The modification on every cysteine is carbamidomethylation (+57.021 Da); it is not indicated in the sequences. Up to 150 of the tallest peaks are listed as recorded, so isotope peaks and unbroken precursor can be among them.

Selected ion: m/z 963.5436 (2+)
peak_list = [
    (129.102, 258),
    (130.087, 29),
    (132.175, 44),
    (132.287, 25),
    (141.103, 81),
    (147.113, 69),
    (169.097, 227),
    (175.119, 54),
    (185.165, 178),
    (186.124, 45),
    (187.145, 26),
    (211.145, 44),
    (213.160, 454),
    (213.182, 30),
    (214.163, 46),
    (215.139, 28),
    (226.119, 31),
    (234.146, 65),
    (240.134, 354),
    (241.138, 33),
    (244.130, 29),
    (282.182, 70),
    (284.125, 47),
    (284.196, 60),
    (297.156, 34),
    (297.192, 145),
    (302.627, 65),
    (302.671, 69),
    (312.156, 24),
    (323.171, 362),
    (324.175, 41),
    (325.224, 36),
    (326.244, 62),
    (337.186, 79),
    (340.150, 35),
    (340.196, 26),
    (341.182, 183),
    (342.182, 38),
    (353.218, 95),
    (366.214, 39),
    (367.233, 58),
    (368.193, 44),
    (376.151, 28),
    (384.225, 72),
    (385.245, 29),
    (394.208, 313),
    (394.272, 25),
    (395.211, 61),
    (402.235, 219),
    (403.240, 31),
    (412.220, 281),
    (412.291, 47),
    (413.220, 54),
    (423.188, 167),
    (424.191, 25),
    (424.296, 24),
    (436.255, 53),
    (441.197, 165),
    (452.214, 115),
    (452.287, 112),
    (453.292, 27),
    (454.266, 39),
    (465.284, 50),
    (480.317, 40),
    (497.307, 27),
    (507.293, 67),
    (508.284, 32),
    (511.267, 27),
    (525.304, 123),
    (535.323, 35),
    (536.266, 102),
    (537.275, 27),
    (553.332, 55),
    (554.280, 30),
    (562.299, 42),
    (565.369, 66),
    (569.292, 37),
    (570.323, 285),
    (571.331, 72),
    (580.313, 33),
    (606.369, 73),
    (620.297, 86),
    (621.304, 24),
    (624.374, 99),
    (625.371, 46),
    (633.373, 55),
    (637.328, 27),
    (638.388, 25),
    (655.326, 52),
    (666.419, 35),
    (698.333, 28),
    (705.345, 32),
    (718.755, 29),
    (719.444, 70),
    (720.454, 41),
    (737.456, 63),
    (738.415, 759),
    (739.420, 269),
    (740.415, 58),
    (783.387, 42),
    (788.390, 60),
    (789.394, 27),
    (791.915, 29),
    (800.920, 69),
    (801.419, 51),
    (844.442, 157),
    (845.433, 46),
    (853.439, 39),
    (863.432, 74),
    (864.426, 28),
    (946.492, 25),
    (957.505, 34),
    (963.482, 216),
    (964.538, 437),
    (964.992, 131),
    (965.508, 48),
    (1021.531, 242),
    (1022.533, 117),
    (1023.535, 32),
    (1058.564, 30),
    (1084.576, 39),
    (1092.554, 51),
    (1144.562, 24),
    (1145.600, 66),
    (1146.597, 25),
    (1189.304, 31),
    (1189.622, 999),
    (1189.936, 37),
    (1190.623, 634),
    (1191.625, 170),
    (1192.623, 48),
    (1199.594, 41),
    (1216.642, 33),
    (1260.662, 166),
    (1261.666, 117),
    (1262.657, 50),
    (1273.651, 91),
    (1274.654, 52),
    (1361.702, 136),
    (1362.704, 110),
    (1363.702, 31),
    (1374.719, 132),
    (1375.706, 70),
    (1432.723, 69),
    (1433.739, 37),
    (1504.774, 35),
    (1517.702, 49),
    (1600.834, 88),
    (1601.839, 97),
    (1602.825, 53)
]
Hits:
1. LVLPAATAPAPADPAPAPAKS | 99%
Elemental formula: C88H144N22O26 | Monoisotopic mass: 1925.0622 Da | Intensity explained: 56% | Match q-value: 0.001 | Protein match: PPIase cyclophilin-type domain-containing protein (LOC100830703, I1GTD6) | Taxon: Brachypodium distachyon | Measured neutral mass: 1925.073 Da
Marked peaks: 141.103 = int PA-CO, 169.097 = int PA, 185.165 = a2+, 211.145 = int LP, 213.160 = b2+, 214.163 = b2+ isotope, 226.119 = int AAT-H2O, 234.146 = y2+, 240.134 = int PAA, 241.138 = int PAA isotope, 244.130 = int AAT, 282.182 = int LPA, 284.125 = int PAD, 297.192 = int PAK, 326.244 = b3+, 337.186 = int APAP, 341.182 = int PAAT, 342.182 = int PAAT isotope, 353.218 = int LPAA, 384.225 = y4-H2O+, 402.235 = y4+, 403.240 = y4+ isotope, 412.220 = int PAATA, 413.220 = int PAATA isotope, 452.214 = int PAPAD, 465.284 = int PAPAK, 511.267 = y11++, 565.369 = b6+, 570.323 = y6+, 571.331 = y6+ isotope, 666.419 = b7+, 719.444 = b8-H2O+, 737.456 = b8+, 738.415 = y8+, 739.420 = y8+ isotope, 791.915 = y18-H2O++, 800.920 = y18++, 801.419 = y18++ isotope, 853.439 = y9+, 1021.531 = y11+, 1022.533 = y11+ isotope, 1023.535 = y11+ 2nd isotope, 1189.622 = y13+, 1190.623 = y13+ isotope, 1191.625 = y13+ 2nd isotope, 1192.623 = y13+ 3rd isotope, 1260.662 = y14+, 1261.666 = y14+ isotope, 1361.702 = y15+, 1362.704 = y15+ isotope, 1363.702 = y15+ 2nd isotope, 1600.834 = y18+, 1601.839 = y18+ isotope

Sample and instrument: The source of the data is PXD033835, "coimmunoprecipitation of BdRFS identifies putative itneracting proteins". Taxon: Brachypodium distachyon. The protease here was trypsin. Acquisition details: instrument Q Exactive HF, fragmentation HCD.